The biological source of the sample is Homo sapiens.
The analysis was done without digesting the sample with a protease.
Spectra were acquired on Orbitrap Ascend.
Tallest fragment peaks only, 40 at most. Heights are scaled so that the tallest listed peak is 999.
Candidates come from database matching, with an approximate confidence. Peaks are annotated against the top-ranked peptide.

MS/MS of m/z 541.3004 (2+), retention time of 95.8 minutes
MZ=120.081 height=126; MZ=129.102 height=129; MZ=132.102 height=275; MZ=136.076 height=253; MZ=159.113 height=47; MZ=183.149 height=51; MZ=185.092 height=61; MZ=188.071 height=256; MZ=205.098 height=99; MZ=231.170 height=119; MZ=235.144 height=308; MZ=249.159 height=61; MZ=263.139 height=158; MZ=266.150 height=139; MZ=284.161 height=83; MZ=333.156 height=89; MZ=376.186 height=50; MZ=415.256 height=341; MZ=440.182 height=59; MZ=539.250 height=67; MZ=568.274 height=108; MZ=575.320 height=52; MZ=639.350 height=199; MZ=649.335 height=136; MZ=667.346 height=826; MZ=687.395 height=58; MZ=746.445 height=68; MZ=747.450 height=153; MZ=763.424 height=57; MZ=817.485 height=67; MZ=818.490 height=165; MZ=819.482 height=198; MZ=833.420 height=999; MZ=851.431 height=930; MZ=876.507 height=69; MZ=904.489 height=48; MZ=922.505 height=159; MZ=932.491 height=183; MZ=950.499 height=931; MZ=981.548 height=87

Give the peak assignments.
132.102,y1
231.170,y2
415.256,y4
568.274,b4
667.346,b5
851.431,b7
950.499,b8
649.335,b5-H2O
833.420,b7-H2O
932.491,b8-H2O
639.350,a5
922.505,a8
185.092,internal-PS
266.150,internal-VPS-H2O
284.161,internal-VPS
376.186,internal-FEV
440.182,internal-YFE
539.250,internal-YFEV
120.081,Imm-F
136.076,Imm-Y

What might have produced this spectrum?
KYFEVPSVL (firm, 99%)

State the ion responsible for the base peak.
At m/z 833.420 the ion is b7-H2O, which denotes the first 7 residues (KYFEVPS), charge 1+ after loss of water.

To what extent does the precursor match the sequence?
The calculated value is m/z 541.3001, and the resulting error is +0.6 ppm.

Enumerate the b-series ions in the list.
b4, b5, b7 and b8.